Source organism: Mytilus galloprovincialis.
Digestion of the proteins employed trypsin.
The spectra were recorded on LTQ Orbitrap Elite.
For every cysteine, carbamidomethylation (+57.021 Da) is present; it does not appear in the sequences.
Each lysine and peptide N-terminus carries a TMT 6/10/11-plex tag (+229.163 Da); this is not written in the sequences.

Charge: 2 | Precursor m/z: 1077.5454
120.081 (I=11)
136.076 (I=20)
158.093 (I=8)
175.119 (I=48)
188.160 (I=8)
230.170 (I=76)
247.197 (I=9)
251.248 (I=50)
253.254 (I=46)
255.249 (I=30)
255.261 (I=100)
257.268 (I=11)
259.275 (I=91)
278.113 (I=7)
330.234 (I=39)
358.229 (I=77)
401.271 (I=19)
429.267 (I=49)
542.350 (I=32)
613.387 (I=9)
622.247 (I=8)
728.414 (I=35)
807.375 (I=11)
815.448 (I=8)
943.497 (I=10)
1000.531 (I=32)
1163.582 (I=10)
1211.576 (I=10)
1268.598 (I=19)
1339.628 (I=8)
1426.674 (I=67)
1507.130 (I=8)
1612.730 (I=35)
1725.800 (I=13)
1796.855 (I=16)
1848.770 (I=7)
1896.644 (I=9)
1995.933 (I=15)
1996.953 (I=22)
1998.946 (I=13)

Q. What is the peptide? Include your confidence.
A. QALADSAGGYAINFQQDR 99%

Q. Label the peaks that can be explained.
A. 175.119 y1, 807.375 y6, 1211.576 y10, 1268.598 y11, 1339.628 y12, 1426.674 y13, 1612.730 y15, 1725.800 y16, 1796.855 y17, 358.229 b1, 429.267 b2, 542.350 b3, 613.387 b4, 728.414 b5, 815.448 b6, 943.497 b8, 1000.531 b9, 1163.582 b10, 158.093 y1-17, 330.234 a1, 401.271 a2, 278.113 internal-GGY, 120.081 Imm-F, 136.076 Imm-Y, 230.170 whole tag

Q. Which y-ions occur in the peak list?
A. y1, y6, y10, y11, y12, y13, y15, y16 and y17.

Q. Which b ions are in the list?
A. b1, b2, b3, b4, b5, b6, b8, b9 and b10.